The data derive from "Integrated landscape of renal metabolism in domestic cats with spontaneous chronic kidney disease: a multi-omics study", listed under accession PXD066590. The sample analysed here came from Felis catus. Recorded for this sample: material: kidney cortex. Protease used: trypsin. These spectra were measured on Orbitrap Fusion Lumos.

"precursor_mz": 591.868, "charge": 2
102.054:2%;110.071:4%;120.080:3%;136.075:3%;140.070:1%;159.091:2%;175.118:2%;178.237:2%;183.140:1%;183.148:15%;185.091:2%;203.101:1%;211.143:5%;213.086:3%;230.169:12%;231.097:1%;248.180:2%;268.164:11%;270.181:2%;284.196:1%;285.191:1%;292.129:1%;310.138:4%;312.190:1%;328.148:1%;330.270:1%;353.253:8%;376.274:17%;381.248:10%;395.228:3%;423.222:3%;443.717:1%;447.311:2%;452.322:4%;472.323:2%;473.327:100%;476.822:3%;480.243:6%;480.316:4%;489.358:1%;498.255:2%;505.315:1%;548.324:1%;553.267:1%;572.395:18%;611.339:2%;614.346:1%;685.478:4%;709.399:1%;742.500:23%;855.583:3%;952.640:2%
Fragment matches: {"y1": 376.274, "y2": 473.327, "y3": 572.395, "y4": 685.478, "y5": 742.500, "y6": 855.583, "y7": 952.640, "y7 2+": 476.822, "b2": 231.097, "b3": 328.148, "b5": 498.255, "b6": 611.339, "b2-H2O": 213.086, "b3-H2O": 310.138, "b4-H2O": 423.222, "b5-H2O": 480.243, "a1": 102.054, "a2": 203.101, "internal PI-CO": 183.148, "internal PI": 211.143, "internal PIG": 268.164, "internal GLV": 270.181, "internal IGL": 284.196, "internal TPI": 312.190, "internal PIGL": 381.248, "internal PIGLV": 480.316, "whole tag": 230.169}
Hits:
#1 ETPIGLVPK(+229.16) (prob. 99%)
Mods: a TMT 6/10/11-plex tag on K9
Bonds covered: 7 of 8
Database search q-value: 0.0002
Protein match: phosphoenolpyruvate carboxykinase (GTP) (PCK2, A0ABI7ZXR9)
Protein's organism: Felis catus
Precursor neutral mass: 1181.721 Da
Order taken from the database: E1-T2